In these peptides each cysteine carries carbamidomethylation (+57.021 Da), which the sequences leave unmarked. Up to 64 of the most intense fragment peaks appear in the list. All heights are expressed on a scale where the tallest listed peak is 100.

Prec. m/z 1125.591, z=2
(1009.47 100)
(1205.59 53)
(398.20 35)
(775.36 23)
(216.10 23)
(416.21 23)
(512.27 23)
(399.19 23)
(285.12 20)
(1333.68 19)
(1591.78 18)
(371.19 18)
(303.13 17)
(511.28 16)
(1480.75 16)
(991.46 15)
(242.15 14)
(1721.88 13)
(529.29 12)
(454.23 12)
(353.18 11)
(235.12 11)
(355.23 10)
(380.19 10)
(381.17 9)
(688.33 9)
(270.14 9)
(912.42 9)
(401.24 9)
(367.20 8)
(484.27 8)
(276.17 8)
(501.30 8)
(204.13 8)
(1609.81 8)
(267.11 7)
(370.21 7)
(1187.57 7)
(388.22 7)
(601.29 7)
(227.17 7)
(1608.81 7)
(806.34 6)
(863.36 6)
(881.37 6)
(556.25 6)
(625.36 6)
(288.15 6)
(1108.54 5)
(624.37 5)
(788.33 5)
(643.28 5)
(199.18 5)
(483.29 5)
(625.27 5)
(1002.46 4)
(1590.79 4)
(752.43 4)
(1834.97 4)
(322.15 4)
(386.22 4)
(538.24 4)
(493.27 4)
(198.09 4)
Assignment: QSSIIIQFKPVPHSSFSYGK
Chance of being right: 0.99
Mods: none; Formula: C105H160N26O29; Theoretical neutral mass: 2249.1845 Da; Backbone bonds with an ion: 17 of 19; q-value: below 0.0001; Protein: Glucose-6-phosphate 1-dehydrogenase (zwf, A5FAH4); Residues: 354-373; Residues whose order the peaks leave open: Q1-S2, G19-K20
Peak annotations: 1009.47 -> y(9) | 1205.59 -> y(11) | 398.20 -> b(4)-H2O | 775.36 -> y(7) | 216.10 -> b(2) | 416.21 -> b(4) | 512.27 -> b(5)-NH3 | 399.19 -> b(4)-NH3 | 285.12 -> b(3)-H2O | 1333.68 -> y(12) | 1591.78 -> y(14)-NH3 | 303.13 -> b(3) | 511.28 -> b(5)-H2O | 1480.75 -> y(13) | 991.46 -> y(9)-H2O | 242.15 -> int IQ | 1721.88 -> y(15) | 529.29 -> b(5) | 454.23 -> y(4) | 235.12 -> int PH | 355.23 -> int IIQ | 688.33 -> y(6) | 270.14 -> int SSI-H2O | 912.42 -> y(8) | 401.24 -> int SSII | 367.20 -> y(3) | 276.17 -> int FK | 501.30 -> a(5) | 204.13 -> y(2) | 1609.81 -> y(14)+i | 1187.57 -> y(11)-H2O | 388.22 -> a(4) | 601.29 -> y(5) | 227.17 -> int II | 1608.81 -> y(14) | 556.25 -> int PHSSF | 625.36 -> b(6)-NH3 | 288.15 -> int SSI | 1108.54 -> y(10) | 624.37 -> b(6)-H2O | 643.28 -> int PHSSFS | 199.18 -> int II-CO | 1590.79 -> y(14)-H2O | 752.43 -> b(7)-H2O | 1834.97 -> y(16) | 322.15 -> int PHS | 198.09 -> b(2)-H2O

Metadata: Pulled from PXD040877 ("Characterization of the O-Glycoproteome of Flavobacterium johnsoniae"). The sample analysed here came from Flavobacterium johnsoniae UW101. Sample conditions: strain: UW101; material: soluble fraction; extract: SDS-PAGE gel bands, trypsin digest. The protease used was trypsin. The data come from Orbitrap Fusion Lumos.